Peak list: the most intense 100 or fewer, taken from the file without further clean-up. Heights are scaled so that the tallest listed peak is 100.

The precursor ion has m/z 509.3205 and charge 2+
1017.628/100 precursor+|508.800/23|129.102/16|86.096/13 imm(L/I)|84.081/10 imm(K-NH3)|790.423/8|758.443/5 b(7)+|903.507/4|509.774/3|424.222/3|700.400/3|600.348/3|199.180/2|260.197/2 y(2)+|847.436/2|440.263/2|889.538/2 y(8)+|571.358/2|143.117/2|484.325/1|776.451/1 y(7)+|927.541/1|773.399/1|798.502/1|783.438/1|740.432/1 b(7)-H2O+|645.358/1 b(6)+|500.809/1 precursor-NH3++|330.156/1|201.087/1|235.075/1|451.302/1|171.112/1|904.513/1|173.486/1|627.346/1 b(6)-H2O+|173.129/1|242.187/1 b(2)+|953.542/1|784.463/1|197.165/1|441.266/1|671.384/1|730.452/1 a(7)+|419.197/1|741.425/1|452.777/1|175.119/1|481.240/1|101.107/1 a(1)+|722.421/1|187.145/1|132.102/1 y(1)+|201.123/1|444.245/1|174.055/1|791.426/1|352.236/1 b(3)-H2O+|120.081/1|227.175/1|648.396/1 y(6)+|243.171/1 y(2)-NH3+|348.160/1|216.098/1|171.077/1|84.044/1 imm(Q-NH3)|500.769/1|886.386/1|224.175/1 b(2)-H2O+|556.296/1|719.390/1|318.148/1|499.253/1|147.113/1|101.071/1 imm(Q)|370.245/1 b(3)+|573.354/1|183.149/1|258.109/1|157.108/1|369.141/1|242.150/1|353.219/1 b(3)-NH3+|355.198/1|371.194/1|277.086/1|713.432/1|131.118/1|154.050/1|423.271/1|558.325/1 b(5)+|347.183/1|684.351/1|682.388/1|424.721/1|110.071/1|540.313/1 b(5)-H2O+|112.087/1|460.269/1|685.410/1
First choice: KLQSTSIKL
Probability correct: 85%
Mods: none; Chemical formula: C45H84N12O14; Error: +3.4 ppm; Matched intensity: 57%; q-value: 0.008; Protein match: Integrator complex subunit 7 (INTS7, Q9NVH2); Measured neutral mass: 1016.626 Da

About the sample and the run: The sample under study is from Homo sapiens. The peptides went into the measurement without being digested by a protease. Acquisition instrument: Orbitrap Fusion.